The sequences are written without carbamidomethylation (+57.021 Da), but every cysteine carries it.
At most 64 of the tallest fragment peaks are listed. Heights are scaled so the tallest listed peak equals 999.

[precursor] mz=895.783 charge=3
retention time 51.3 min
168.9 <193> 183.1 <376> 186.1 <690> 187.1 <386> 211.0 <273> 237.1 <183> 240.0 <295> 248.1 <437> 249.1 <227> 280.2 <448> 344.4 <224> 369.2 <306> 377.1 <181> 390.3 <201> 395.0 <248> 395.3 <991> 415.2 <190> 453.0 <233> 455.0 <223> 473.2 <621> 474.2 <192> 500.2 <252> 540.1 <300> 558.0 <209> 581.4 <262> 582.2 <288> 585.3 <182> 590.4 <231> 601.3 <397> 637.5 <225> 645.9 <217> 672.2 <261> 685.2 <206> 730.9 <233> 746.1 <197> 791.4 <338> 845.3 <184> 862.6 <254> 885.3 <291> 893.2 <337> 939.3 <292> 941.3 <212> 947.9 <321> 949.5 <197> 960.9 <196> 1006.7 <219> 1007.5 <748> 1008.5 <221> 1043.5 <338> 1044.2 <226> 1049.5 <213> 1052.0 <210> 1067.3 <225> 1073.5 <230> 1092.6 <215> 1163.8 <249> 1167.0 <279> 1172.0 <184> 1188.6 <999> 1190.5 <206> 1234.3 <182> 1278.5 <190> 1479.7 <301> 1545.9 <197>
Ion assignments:
- b5++, 237.1
- y2, 248.1
- y3, 395.3
- b5, 473.2
- b5 iso1, 474.2
- y5, 581.4
- b6, 601.3
- y7, 791.4
- b19++, 947.9
- y9, 949.5
- y19++, 1007.5
- b21-H2O++, 1044.2
- y11-H2O, 1073.5
- y22++, 1172.0
- y12, 1188.6
Proposed sequence: GTGKEQAPLEMSMHPAASAPLSVFTK (confidence 90%)
PTMs: none
Elemental formula: C117H189N31O37S2
Cleavages seen: 10 of 25
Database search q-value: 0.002
Measured neutral mass: 2684.327 Da
Stretches of unproven order: G1-K4, P8-H14, P15-A17, S18-A19, P20-L21, S22-V23, T25-K26

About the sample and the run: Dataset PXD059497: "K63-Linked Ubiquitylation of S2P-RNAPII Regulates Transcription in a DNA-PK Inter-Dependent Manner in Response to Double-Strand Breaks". Sample source (organism): Homo sapiens. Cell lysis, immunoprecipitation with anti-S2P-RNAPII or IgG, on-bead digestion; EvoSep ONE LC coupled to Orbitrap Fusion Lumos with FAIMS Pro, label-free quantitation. Recorded for this sample: strain: U2OS; material: cell lysate immunoprecipitate; treatment: neocarzinostatin; time: 2 h; antibody: S2P-RNAPII; extract: immunoprecipitation, on-bead digestion. Proteolysis: trypsin. Run on Orbitrap Fusion Lumos, fragmented with HCD. Expect fragment mass errors of up to 0.5 m/z.